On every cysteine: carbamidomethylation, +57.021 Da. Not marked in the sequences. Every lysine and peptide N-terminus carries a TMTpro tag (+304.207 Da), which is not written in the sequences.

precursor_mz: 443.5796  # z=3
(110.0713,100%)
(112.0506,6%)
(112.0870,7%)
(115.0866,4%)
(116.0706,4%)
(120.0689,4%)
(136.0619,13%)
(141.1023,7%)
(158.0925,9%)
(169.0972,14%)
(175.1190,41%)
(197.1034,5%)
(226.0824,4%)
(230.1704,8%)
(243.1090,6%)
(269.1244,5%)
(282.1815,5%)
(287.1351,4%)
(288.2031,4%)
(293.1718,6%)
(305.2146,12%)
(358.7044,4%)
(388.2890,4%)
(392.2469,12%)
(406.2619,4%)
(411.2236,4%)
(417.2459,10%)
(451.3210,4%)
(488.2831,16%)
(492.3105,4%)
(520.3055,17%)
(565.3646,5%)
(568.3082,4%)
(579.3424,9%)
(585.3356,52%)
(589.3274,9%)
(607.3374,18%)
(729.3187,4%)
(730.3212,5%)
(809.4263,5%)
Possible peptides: {"SQSHPALER": "high"}
Modifications: only the fixed ones | Precursor mass error: +0.1 ppm | Explained intensity: 80% | Bonds covered: 7 of 8 | Organism: Homo sapiens | Order taken from the database: L7-E8
Labelled peaks: immonium H = 110.0713, immonium R-NH3 = 112.0870, int PA-CO = 141.1023, y1-NH3 = 158.0925, int PA = 169.0972, y1 = 175.1190, int PAL = 282.1815, y2-NH3 = 287.1351, y5 2+ = 293.1718, whole tag = 305.2146, b1 = 392.2469, int PALE = 411.2236, y3 = 417.2459, y4 = 488.2831, a2 = 492.3105, b2 = 520.3055, y5-NH3 = 568.3082, a3 = 579.3424, y5 = 585.3356, b3-H2O = 589.3274, b3 = 607.3374, y7 = 809.4263

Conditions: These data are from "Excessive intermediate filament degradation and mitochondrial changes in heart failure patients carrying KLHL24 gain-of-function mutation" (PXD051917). Taxonomy: Homo sapiens. Digested with trypsin. The mass spectrometer used was Orbitrap Exploris 480, with HCD as the fragmentation method.